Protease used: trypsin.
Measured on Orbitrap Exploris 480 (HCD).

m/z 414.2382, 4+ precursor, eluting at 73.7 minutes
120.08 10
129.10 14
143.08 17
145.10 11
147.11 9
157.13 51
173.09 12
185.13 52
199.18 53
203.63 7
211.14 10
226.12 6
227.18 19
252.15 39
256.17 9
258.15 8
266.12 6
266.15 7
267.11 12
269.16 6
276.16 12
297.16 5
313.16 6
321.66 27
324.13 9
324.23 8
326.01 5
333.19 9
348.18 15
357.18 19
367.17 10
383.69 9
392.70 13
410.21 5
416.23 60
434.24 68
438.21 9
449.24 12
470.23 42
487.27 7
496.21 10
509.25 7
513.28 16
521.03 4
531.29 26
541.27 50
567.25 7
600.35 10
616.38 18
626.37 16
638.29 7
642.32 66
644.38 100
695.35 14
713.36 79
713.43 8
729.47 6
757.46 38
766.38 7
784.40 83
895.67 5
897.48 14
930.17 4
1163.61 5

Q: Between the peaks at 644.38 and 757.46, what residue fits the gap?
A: The gap is 113.08, which matches leucine or isoleucine (L/I), residue mass 113.08.

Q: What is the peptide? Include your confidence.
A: {"KGFTPLILAATAGHEK": "99%"}

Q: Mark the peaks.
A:
* 120.08 = imm. F
* 129.10 = y1-H2O
* 143.08 = AA internal
* 145.10 = AT-CO internal
* 147.11 = y1
* 157.13 = LA-CO internal
* 173.09 = AT internal
* 185.13 = LA internal
* 199.18 = LI-CO internal
* 211.14 = PL internal
* 227.18 = LI internal
* 256.17 = LAA internal
* 258.15 = y2-H2O
* 266.12 = AGH internal
* 266.15 = b5++
* 267.11 = HE internal
* 276.16 = y2
* 321.66 = y6++
* 324.13 = GHE internal
* 324.23 = PLI internal
* 333.19 = b3
* 348.18 = y7-H2O++
* 357.18 = y7++
* 367.17 = TAGH internal
* 383.69 = y8-H2O++
* 392.70 = y8++
* 416.23 = b4-H2O
* 434.24 = b4
* 449.24 = y9++
* 470.23 = y4
* 513.28 = b5-H2O
* 531.29 = b5
* 541.27 = y5
* 616.38 = a6
* 626.37 = b6-H2O
* 642.32 = y6
* 644.38 = b6
* 695.35 = y7-H2O
* 713.36 = y7
* 729.47 = a7
* 757.46 = b7
* 766.38 = y8-H2O
* 784.40 = y8
* 897.48 = y9

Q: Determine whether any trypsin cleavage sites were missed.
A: 1: after K1.